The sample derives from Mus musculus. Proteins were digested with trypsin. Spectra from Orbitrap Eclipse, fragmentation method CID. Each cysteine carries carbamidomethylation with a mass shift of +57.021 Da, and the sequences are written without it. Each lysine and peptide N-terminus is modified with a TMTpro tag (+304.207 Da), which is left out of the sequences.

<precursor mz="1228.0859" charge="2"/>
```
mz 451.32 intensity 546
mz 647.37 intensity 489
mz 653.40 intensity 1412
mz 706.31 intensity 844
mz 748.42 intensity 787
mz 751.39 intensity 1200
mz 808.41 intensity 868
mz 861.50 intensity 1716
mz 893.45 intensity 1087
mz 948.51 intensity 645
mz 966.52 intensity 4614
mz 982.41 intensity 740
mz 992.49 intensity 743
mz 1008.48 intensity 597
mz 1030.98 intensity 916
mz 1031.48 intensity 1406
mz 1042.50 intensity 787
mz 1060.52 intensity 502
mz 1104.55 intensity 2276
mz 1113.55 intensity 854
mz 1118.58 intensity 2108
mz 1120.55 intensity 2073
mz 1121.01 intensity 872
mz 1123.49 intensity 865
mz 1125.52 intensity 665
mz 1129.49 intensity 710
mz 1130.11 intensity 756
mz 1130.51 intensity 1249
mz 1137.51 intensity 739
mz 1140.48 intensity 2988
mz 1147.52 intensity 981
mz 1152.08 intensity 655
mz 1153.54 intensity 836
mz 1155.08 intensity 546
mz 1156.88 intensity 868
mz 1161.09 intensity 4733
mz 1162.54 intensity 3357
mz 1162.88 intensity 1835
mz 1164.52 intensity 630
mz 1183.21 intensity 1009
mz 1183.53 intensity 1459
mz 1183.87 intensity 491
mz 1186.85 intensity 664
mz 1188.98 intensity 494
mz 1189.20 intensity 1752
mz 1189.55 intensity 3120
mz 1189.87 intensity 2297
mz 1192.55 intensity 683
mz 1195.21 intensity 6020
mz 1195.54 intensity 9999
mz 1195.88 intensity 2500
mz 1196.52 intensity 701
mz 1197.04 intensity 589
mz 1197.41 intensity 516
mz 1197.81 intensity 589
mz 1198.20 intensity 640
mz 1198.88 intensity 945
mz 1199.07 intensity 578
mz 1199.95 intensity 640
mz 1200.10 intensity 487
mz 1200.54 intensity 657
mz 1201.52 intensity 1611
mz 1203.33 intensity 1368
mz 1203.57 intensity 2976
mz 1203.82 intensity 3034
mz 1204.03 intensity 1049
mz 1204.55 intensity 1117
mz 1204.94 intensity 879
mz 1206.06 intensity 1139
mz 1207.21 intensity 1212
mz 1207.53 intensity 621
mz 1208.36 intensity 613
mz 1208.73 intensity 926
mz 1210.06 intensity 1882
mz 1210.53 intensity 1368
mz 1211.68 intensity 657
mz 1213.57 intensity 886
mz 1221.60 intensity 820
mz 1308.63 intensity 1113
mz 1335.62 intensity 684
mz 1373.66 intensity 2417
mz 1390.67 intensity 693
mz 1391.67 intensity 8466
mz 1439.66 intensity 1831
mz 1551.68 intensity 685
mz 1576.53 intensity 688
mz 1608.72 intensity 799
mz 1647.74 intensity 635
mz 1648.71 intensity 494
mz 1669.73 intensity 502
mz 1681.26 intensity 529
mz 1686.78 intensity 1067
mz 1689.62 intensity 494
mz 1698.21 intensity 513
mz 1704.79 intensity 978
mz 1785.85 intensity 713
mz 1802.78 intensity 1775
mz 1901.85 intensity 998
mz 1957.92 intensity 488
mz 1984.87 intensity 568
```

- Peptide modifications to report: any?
  Yes: phosphorylation on T12.

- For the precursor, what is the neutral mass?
  From (m/z − 1.00728) × 2 we get 2454.157 Da.

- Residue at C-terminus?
  Residue: leucine or isoleucine (L/I).

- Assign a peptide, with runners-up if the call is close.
  GSSSQGPSQTST(+79.97)PTDVTAIHL, 95%

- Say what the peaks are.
  b12-H3PO4: 1391.67
y9: 966.52
b20^2: 1162.54
b9: 1120.55
b15: 1802.78
y6: 653.40
b5: 751.39
b11: 1308.63
y16-H2O: 1686.78
b16: 1901.85
y16: 1704.79
b6: 808.41
b20-H3PO4^2: 1113.55
b20-H2O^2: 1153.54
b10: 1221.60
b8: 992.49
y12: 1335.62
y9-H2O: 948.51
b17-H2O: 1984.87
b14-H2O: 1669.73

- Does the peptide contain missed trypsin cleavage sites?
  No.